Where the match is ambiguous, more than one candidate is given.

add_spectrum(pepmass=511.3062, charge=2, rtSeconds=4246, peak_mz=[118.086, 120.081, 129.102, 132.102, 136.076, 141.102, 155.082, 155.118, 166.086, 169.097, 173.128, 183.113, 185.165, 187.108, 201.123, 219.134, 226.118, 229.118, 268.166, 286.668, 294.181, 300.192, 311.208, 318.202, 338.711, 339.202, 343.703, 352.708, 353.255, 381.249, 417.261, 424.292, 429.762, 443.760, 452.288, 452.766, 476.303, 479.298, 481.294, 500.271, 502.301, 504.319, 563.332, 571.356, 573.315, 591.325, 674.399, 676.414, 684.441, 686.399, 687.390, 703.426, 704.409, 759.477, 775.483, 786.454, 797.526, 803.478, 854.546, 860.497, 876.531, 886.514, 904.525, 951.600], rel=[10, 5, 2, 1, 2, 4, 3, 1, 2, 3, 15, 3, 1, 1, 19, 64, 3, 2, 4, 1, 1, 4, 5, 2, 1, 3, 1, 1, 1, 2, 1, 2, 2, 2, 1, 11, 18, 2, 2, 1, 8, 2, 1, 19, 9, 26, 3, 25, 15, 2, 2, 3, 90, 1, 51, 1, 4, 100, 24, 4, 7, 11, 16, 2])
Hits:
1. RLFSSIVTV: 0.90
2. VTHLPVGVTV: 0.05
The fragments do not clearly separate these candidates.
Modifications: none | Elemental formula: C47H80N12O13 | Cleavages seen: 5 of 8 | Measured neutral mass: 1020.598 Da
Peak assignments, taking the likeliest candidate: 118.086 is y1 | 120.081 is F immonium | 201.123 is y2-H2O | 219.134 is y2 | 300.192 is y3-H2O | 318.202 is y3 | 343.703 is b6-H2O++ | 352.708 is b6++ | 417.261 is b3 | 443.760 is b8-H2O++ | 452.766 is b8++ | 502.301 is p-H2O++ | 563.332 is a5 | 573.315 is b5-H2O | 591.325 is b5 | 676.414 is a6 | 686.399 is b6-H2O | 704.409 is b6 | 775.483 is a7 | 786.454 is b7-NH3 | 803.478 is b7 | 876.531 is a8 | 886.514 is b8-H2O | 904.525 is b8
Likely co-fragmented peptide: APGIIPRISV (2+), giving 169.097 is b2 | 226.118 is b3 | 339.202 is b4 | 452.288 is b5 | 571.356 is y5 | 684.441 is y6 | 797.526 is y7 | 854.546 is y8 | 951.600 is y9

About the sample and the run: Organism: Homo sapiens. Sample conditions: extract: HLA-I bound peptides (immunoprecipitation). Undigested sample; no protease applied. Spectra were recorded on Orbitrap Fusion Lumos using HCD fragmentation.